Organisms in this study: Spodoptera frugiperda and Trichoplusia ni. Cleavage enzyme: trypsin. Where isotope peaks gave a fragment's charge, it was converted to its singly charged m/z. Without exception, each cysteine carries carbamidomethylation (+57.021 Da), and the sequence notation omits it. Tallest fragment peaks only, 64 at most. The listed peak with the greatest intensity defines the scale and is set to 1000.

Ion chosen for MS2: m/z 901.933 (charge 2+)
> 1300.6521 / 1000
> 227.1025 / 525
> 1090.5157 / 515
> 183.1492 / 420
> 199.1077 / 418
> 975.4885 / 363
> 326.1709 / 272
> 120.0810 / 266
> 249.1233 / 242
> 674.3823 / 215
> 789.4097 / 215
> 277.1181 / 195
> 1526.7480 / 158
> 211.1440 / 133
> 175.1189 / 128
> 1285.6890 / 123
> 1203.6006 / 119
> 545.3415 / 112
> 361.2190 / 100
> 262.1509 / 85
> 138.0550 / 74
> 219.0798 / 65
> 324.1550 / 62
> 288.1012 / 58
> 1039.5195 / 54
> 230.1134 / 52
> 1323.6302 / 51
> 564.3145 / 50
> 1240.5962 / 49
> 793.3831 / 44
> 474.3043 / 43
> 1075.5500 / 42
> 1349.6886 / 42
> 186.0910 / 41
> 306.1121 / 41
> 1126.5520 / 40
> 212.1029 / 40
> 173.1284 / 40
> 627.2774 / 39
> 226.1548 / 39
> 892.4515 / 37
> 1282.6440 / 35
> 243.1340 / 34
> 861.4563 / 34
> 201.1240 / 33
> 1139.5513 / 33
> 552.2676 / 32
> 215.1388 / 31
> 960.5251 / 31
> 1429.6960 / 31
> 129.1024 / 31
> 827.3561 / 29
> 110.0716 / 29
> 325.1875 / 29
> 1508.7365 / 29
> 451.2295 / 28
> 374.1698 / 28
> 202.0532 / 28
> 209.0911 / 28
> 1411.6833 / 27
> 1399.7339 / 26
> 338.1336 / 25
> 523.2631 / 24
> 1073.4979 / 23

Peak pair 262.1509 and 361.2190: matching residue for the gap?
The gap is 99.0681, which matches valine (V), residue mass 99.0684.

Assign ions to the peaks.
y11 1300.6521
EP internal 227.1025
y9 1090.5157
PI-CO internal 183.1492
EP-CO internal 199.1077
y8 975.4885
PID internal 326.1709
immonium F 120.0810
a2 249.1233
y6 674.3823
y7 789.4097
b2 277.1181
y13 1526.7480
PI internal 211.1440
y1 175.1189
y10 1203.6006
y5 545.3415
y3 361.2190
y2 262.1509
PEP internal 324.1550
y4 474.3043
PIDWD internal 627.2774
y11-H2O 1282.6440
PEPID internal 552.2676
y12 1429.6960
y13-H2O 1508.7365
b3 374.1698
EP-H2O internal 209.0911
y12-H2O 1411.6833
y9-NH3 1073.4979

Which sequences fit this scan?
FEPEPIDWDEAIVSR
Match probability: 99%

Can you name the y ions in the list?
y1, y2, y3, y4, y5, y6, y7, y8, y9, y10, y11, y12 and y13.

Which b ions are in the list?
b2 and b3.

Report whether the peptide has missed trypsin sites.
No missed sites.